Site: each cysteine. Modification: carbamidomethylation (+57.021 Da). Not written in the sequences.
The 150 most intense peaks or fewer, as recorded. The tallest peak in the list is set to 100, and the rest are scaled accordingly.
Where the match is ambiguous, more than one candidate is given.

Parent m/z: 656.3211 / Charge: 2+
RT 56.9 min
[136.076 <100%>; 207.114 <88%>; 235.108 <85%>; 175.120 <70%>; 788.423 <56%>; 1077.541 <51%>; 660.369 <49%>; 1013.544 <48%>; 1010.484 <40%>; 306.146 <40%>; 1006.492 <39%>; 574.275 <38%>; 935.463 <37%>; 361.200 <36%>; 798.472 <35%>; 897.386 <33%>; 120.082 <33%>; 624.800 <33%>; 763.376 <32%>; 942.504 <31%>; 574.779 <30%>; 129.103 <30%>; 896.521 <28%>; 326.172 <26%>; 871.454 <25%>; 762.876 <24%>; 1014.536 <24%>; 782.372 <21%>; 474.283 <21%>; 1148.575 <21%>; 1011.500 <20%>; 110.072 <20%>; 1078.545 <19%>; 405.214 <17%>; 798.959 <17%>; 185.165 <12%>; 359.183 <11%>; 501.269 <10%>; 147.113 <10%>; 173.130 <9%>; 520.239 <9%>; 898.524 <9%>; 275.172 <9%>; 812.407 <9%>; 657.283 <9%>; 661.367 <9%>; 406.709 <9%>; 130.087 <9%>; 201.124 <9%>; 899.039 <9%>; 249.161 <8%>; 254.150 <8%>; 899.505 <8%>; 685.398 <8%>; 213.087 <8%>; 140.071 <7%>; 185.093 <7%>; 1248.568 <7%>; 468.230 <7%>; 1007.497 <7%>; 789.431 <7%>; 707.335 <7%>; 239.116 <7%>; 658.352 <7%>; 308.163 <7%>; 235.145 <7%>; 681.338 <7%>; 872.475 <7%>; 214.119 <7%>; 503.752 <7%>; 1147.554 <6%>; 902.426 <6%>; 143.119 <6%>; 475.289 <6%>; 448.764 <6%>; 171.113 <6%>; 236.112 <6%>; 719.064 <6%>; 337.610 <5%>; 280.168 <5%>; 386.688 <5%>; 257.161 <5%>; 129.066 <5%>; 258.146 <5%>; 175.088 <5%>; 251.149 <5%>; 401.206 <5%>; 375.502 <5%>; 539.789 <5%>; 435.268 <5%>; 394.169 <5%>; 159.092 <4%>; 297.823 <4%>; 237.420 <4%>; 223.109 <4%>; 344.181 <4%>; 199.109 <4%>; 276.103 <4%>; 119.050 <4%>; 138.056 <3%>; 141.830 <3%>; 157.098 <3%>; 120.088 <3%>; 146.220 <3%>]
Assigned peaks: 175.120 [y1+], 361.200 [y2+], 474.283 [y3+], 660.369 [y4+], 788.423 [y5+], 935.463 [y6+], 468.230 [y6++], 1006.492 [y7+], 503.752 [y7++], 1077.541 [y8+], 1148.575 [y9+], 235.108 [b2+], 306.146 [b3+], 942.504 [y7-CH4SO+], 207.114 [a2+], 214.119 [internal AAA], 276.103 [internal M[+15.9949]Q], 136.076 [imm(Y)], 159.092 [imm(W)], 236.112 [b2+ isotope], 475.289 [y3+ isotope], 661.367 [y4+ isotope], 789.431 [y5+ isotope], 1007.497 [y7+ isotope], 1078.545 [y8+ isotope]
Ranked matches:
1. YAAAM[+15.9949]QWLWR (99%)
Molecular formula: C62H86N16O14S; Mass error: +3.5 ppm; Explained intensity: 46%; Cleavages seen: 9 of 9; Source protein: Guanine nucleotide-binding protein subunit alpha-15 (GNA15, P30679); Protein positions: 131-140; Species: Homo sapiens; Measured neutral mass: 1310.628 Da; Stretches of unproven order: none

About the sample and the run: Sample origin: Homo sapiens. Enzyme used for proteolysis: trypsin. Fragmentation was done with HCD.